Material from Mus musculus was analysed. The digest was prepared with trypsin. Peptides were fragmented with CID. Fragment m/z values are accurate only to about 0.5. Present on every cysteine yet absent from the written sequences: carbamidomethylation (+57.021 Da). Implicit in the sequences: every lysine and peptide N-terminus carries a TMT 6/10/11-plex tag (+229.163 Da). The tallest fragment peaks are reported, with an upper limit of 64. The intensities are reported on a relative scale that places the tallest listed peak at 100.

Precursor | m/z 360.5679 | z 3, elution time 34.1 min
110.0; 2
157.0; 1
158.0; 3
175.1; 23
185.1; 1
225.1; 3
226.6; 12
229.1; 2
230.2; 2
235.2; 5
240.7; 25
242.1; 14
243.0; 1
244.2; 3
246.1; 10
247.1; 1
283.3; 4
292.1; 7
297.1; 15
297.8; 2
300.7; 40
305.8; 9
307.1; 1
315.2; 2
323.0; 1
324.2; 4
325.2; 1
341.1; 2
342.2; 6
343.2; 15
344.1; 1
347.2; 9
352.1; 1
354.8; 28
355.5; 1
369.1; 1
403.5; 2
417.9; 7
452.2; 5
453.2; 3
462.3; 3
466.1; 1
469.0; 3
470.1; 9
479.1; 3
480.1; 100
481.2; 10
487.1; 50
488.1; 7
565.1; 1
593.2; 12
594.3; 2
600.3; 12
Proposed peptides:
1) IHLQIAR, probability 50%
2) LHIQLAR, probability 50%
These differ only by I and L, which have the same mass.
Neutral mass: 1078.682 Da
Matched peaks, assuming the first: 110.0 = immonium H | 158.0 = y1-NH3 | 175.1 = y1 | 240.7 = b2^2 | 244.2 = y4^2 | 246.1 = y2 | 297.1 = b3^2 | 300.7 = y5^2 | 315.2 = a1 | 342.2 = y3-NH3 | 343.2 = b1 | 354.8 = prec-H2O^3 | 417.9 = b5^2 | 452.2 = a2 | 462.3 = b2-H2O | 480.1 = b2 | 481.2 = b2 13C | 487.1 = y4 | 488.1 = y4 13C | 593.2 = b3 | 594.3 = b3 13C | 600.3 = y5